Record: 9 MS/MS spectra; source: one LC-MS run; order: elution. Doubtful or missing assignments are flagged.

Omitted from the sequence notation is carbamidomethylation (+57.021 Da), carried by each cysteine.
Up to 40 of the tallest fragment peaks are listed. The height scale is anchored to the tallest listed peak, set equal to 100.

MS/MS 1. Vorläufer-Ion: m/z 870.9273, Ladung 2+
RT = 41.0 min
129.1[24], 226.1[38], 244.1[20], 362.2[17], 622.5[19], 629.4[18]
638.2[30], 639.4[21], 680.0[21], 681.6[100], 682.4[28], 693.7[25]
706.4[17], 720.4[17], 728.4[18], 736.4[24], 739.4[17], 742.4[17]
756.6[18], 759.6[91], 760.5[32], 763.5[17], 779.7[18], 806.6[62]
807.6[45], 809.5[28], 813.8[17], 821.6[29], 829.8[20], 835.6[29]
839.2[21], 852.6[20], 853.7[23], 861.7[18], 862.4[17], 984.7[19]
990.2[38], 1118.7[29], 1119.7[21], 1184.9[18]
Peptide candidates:
* AGPESDAQ[Deamidated]YQFTGIKK, 0.70
Ions assigned: 129.1 (b2) | 226.1 (b3) | 693.7 (y6) | 739.4 (b8-H2O) | 821.6 (y7) | 835.6 (y15²⁺) | 984.7 (y8) | 1184.9 (y10)

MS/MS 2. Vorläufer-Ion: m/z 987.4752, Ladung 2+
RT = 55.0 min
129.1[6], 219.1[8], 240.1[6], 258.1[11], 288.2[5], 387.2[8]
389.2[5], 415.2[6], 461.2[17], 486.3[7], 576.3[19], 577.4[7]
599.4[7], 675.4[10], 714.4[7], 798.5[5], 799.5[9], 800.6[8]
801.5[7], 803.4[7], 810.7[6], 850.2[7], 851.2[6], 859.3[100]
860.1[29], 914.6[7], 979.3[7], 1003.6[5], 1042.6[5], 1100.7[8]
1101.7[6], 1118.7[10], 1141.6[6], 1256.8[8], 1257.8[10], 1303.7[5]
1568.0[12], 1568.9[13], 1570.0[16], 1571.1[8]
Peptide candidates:
* EQPPGYAIDTVQVN[Deamidated]GQEK, 0.95
Calculated monoisotopic mass: 1972.9378 Da
Precursor error: -1.0 ppm
Bonds covered: 8 of 17
Ions assigned: 129.1 (y1-H2O) | 240.1 (b2-H2O) | 258.1 (b2) | 387.2 (y3-NH3) | 461.2 (y4) | 576.3 (y5) | 577.4 (y5 iso1) | 675.4 (y6) | 803.4 (y7) | 810.7 (y15²⁺) | 859.3 (y16²⁺) | 1003.6 (y9) | 1100.7 (y10-H2O) | 1101.7 (y10-H2O iso1) | 1118.7 (y10)

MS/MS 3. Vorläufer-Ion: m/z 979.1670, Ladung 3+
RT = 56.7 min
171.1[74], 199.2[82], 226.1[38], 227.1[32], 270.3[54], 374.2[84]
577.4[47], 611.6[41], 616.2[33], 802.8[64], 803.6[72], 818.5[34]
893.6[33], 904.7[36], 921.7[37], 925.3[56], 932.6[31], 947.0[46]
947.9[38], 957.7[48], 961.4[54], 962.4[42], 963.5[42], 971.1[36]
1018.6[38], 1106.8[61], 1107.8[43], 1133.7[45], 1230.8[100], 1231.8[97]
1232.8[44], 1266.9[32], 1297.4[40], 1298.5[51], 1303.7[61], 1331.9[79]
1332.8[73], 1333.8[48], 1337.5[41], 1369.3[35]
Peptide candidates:
* VVAAPQRPGTEPQPEM[Oxidation]PDTVLQSETLK selected as M+1, 0.75
* VVAAPQRPGTEPQ[Deamidated]PEM[Oxidation]PDTVLQSETLK, 0.05
Ions assigned (top candidate): 199.2 (b2) | 270.3 (b3) | 577.4 (y5) | 802.8 (y14²⁺) | 818.5 (y7) | 1018.6 (y9) | 1133.7 (y10) | 1230.8 (y11) | 1231.8 (y11 iso1) | 1331.9 (b13) | 1332.8 (b13 iso1)

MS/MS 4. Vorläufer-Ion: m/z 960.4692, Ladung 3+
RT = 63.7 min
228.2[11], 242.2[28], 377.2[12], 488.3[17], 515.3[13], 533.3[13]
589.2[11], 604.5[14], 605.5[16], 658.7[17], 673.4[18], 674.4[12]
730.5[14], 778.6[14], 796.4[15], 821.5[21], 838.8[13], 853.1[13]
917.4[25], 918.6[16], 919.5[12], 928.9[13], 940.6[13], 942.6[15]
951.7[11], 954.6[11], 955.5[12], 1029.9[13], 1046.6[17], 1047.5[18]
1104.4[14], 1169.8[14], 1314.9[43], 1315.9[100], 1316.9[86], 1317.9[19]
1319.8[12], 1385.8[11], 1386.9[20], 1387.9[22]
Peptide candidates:
* LQVTEHLPEKIESSLQEDEPENDAK selected as M+1, 0.80
Ions assigned: 242.2 (b2) | 673.4 (y6) | 821.5 (b7) | 853.1 (b15²⁺) | 917.4 (y8) | 1046.6 (y9) | 1047.5 (b9)

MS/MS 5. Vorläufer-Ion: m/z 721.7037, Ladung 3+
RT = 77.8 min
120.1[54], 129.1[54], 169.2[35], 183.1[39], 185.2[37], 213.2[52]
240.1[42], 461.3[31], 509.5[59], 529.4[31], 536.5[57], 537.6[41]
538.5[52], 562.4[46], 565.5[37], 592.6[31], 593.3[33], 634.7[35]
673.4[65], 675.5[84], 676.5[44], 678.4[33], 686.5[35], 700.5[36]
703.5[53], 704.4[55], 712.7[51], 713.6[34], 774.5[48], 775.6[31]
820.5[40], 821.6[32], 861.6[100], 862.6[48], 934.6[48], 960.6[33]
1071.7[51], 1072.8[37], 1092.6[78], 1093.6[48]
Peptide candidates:
* REEEEFNTGPLSVLTQSVK, 0.90
Calculated monoisotopic mass: 2162.0855 Da
Precursor error: +1.7 ppm
Bonds covered: 9 of 18
Ions assigned: 120.1 (F immonium) | 461.3 (y4) | 536.5 (y10²⁺) | 562.4 (y5) | 673.4 (b5) | 675.5 (y6) | 676.5 (y6 iso1) | 774.5 (y7) | 775.6 (y7 iso1) | 820.5 (b6) | 861.6 (y8) | 862.6 (y8 iso1) | 934.6 (b7) | 1071.7 (y10) | 1072.8 (y10 iso1) | 1092.6 (b9) | 1093.6 (b9 iso1)

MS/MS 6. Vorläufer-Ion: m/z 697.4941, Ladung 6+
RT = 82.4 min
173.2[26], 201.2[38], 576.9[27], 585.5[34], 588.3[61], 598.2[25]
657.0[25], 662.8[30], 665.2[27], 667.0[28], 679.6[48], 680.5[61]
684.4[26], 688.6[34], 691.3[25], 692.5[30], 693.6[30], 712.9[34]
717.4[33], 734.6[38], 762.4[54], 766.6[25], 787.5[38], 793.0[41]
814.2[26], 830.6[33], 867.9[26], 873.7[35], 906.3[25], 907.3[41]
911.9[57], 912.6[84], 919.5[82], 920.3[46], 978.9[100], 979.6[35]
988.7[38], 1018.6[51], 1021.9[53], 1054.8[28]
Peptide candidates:
* RDDSNESDVVESLDEIYHTGTFAQIHEM[Oxidation]QDLGDKLR selected as M+1, 0.90
Calculated monoisotopic mass: 4177.9135 Da
Bonds covered: 10 of 35
Ions assigned: 588.3 (y5 or b5) | 679.6 (y11²⁺) | 684.4 (y6-NH3) | 717.4 (b6) | 793.0 (y20³⁺) | 830.6 (y21³⁺) | 873.7 (y22³⁺) | 911.9 (y23³⁺) | 919.5 (b8) | 920.3 (b8 iso1) | 978.9 (y25³⁺) | 1018.6 (b9) | 1021.9 (y26³⁺) | 1054.8 (y27³⁺)

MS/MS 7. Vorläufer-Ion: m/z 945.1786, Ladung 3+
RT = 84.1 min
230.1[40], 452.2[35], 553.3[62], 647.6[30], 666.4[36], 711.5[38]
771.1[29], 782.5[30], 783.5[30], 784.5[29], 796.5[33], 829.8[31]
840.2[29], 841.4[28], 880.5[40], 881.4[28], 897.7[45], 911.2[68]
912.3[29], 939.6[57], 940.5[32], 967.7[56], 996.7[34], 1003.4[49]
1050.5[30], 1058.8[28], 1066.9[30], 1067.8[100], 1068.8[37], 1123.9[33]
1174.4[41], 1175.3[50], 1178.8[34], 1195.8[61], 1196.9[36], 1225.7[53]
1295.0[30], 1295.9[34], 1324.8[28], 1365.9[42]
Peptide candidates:
* QTASVTLQAIAAQNAAVQAVN[Deamidated]AHSNILK, 0.85
* QTASVTLQAIAAQNAAVQAVNAHSN[Deamidated]ILK, 0.10
The fragments leave the site open.
Calculated monoisotopic mass: 2832.5094 Da
Precursor error: +1.6 ppm
Bonds covered: 13 of 27
Ions assigned (top candidate): 230.1 (b2) | 711.5 (y6) | 782.5 (y7) | 840.2 (y16²⁺) | 897.7 (y8) | 911.2 (y18²⁺) | 939.6 (precursor-H2O³⁺) | 967.7 (y19²⁺) | 996.7 (y9) | 1003.4 (y20²⁺) | 1123.9 (y22²⁺) | 1174.4 (y23²⁺ or b24²⁺) | 1195.8 (y11) | 1196.9 (y11 iso1) | 1295.0 (y12) | 1365.9 (y13)

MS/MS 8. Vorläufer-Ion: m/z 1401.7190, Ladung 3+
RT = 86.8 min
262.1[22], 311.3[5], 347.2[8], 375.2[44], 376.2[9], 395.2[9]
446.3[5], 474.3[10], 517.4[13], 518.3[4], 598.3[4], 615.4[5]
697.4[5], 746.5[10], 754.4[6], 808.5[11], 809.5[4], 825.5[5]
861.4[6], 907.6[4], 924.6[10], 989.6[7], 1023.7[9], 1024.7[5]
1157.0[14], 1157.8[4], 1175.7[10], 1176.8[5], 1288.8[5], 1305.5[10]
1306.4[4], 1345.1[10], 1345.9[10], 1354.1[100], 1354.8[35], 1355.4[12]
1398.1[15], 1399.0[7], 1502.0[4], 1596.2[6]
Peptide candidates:
* M[Oxidation]NIVPIVNTNDAVVPPAEPNSDLQGVNVISVKDNDSLAAR selected as M+1, 0.75
* M[Oxidation]NIVPIVNTNDAVVPPAEPN[Deamidated]SDLQGVNVISVKDNDSLAAR, 0.05
The extra dalton could be deamidation or an isotope peak.
Ions assigned (top candidate): 262.1 (b2) | 347.2 (a3) | 375.2 (b3) | 376.2 (b3 iso1) | 446.3 (a4) | 474.3 (b4) | 517.4 (y5) | 518.3 (y5 iso1) | 615.4 (y6-NH3) | 746.5 (y7) | 808.5 (y23-H2O³⁺) | 861.4 (y8) | 989.6 (y9) | 1157.0 (y22²⁺) | 1175.7 (y11) | 1176.8 (y11 iso1) | 1288.8 (y12) | 1305.5 (y25²⁺) | 1345.1 (y26-NH3²⁺ or y26-H2O²⁺) | 1354.1 (y26²⁺) | 1502.0 (y14)

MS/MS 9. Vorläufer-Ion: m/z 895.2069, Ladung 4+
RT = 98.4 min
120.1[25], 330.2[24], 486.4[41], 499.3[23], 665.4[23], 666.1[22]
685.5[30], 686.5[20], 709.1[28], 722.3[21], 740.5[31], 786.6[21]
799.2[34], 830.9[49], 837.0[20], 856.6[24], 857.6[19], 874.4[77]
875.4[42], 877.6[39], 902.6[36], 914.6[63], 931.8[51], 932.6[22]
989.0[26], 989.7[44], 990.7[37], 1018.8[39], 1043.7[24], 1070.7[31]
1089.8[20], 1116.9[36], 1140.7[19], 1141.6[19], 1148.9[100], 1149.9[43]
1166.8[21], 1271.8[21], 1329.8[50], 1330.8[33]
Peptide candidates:
* QLSPTEAFPVLVGDM[Oxidation]DNSGSLN[Deamidated]AQVIHQLGPGLR, 0.40
* QLSPTEAFPVLVGDM[Oxidation]DN[Deamidated]SGSLNAQVIHQLGPGLR, 0.30
* QLSPTEAFPVLVGDM[Oxidation]DNSGSLNAQ[Deamidated]VIHQLGPGLR, 0.15
The fragments leave the site open.
Ions assigned (top candidate): 120.1 (F immonium) | 499.3 (y5) | 709.1 (y20³⁺) | 740.5 (y7) | 799.2 (y23³⁺) | 837.0 (y24³⁺) | 874.4 (y17²⁺ or b8) | 877.6 (y8) | 902.6 (y26³⁺) | 931.8 (y18²⁺) | 989.0 (y19²⁺) | 990.7 (y9) | 1070.7 (b10) | 1089.8 (y10) | 1148.9 (y22²⁺) | 1271.8 (y12-NH3)

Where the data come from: Digestion was done with trypsin. Data acquired on Orbitrap Eclipse. Fragments were measured at unit resolution, so match them within 0.5 m/z.